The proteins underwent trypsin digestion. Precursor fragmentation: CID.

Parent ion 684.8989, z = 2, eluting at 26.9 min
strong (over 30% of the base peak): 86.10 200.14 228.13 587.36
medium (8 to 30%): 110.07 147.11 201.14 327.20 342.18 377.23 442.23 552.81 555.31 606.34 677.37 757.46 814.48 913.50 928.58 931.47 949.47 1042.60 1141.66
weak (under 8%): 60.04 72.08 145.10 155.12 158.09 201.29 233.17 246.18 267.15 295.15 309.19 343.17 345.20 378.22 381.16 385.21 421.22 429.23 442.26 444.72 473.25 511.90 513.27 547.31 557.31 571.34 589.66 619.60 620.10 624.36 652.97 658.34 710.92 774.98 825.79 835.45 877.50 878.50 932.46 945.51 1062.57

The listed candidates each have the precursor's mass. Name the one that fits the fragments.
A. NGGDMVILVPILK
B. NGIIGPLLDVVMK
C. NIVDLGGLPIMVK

Pick C, NIVDLGGLPIMVK. Match counts for b and y ions: 1 for A, 2 for B and 13 for C.

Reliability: 0.99
Fragment matches:
imm(V) 72.08
imm(L/I) 86.10
y1 147.11
a2 200.14
b2 228.13
y2 246.18
b3-H2O 309.19
b3 327.20
y3 377.23
int(VDLG) 385.21
b4 442.23
b5 555.31
y11++ 571.34
y5 587.36
y7 757.46
y8 814.48
y10 1042.60
y11 1141.66